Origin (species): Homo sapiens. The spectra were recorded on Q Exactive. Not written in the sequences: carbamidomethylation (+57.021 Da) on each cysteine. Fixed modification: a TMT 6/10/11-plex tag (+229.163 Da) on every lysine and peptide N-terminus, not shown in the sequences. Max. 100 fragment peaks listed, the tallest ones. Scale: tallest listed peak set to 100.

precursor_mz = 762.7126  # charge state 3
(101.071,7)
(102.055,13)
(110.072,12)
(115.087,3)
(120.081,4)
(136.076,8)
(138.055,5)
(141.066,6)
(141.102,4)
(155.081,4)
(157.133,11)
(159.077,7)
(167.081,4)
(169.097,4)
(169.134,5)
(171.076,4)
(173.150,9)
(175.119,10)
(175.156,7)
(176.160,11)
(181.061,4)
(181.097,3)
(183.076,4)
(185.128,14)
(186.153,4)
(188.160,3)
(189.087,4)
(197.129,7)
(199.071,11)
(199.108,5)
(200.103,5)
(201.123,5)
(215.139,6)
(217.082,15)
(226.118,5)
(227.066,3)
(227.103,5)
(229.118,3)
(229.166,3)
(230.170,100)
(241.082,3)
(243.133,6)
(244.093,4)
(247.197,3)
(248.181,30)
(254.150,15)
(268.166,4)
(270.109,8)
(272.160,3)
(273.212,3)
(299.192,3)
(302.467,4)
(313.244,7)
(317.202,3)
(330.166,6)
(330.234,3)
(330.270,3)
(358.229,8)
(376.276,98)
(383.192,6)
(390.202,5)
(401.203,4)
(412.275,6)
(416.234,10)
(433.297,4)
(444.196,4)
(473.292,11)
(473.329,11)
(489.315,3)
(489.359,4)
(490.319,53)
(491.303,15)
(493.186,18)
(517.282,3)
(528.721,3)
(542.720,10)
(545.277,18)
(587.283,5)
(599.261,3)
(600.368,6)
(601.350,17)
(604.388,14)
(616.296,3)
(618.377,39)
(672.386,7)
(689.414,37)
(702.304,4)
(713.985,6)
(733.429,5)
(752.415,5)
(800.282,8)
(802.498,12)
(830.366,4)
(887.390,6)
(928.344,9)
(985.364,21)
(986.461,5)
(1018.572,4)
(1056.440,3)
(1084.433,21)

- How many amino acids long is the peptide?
  16 residues long.

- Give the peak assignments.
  {"Q immonium": 101.071, "E immonium": 102.055, "cleaved tag": 230.170, "internal LAS-18": 254.150, "internal LAS": 272.160, "internal SEL": 330.166, "y_1": 376.276, "b_1": 390.202, "internal LASE": 401.203, "y_2-17": 473.292, "y_2": 490.319, "b_3-98": 587.283, "y_3-18": 600.368, "y_3-17": 601.350, "y_3": 618.377, "y_4-17": 672.386, "y_4": 689.414, "b_4-98": 702.304, "b_4": 800.282, "y_5": 802.498, "b_5-98": 830.366, "b_6-98": 887.390, "b_5": 928.344, "b_6": 985.364, "b_7-98": 986.461, "y_7": 1018.572, "a_7": 1056.440, "b_7": 1084.433}

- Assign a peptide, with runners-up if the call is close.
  {"CS(ph)QDQGVLASELAQNK": 0.99}

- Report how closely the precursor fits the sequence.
  The deviation from the calculated m/z of 762.7116 is +1.4 ppm.

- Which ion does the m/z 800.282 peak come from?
  What appears at m/z 800.282 is b_4, namely the first 4 residues (CSQD), charge 1+.